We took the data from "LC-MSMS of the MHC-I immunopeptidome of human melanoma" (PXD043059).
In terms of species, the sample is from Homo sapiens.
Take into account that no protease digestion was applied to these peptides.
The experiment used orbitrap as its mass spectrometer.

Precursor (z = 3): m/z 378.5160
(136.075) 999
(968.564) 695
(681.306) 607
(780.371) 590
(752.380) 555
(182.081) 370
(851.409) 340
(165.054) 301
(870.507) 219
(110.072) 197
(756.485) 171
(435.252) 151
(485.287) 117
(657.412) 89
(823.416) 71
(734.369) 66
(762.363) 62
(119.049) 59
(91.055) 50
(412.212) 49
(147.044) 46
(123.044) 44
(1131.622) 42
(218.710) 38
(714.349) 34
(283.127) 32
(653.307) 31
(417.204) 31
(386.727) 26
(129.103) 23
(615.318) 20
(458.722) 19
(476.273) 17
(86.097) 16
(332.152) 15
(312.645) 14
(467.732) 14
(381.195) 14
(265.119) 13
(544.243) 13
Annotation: immonium Y at 136.075, b6 at 681.306, b7 at 780.371, a7 at 752.380, y1 at 182.081, b8 at 851.409, immonium H at 110.072, a8 at 823.416, b7-18 at 762.363, y2 at 283.127, a6 at 653.307, b8-18^2+ at 417.204, b6-18^2+ at 332.152, b5^2+ at 312.645, b3 at 381.195, y2-18 at 265.119
Likeliest peptide: HSRNEGVATY (confident, 99%)
Formula: C47H72N16O17
Calculated mass: 1132.5261 Da
Error: +0.0 ppm
Cleavages seen: 6 of 9
From protein: Catenin beta-1 (CTNNB1, P35222)
Taxon: Homo sapiens
Observed mass: 1132.526 Da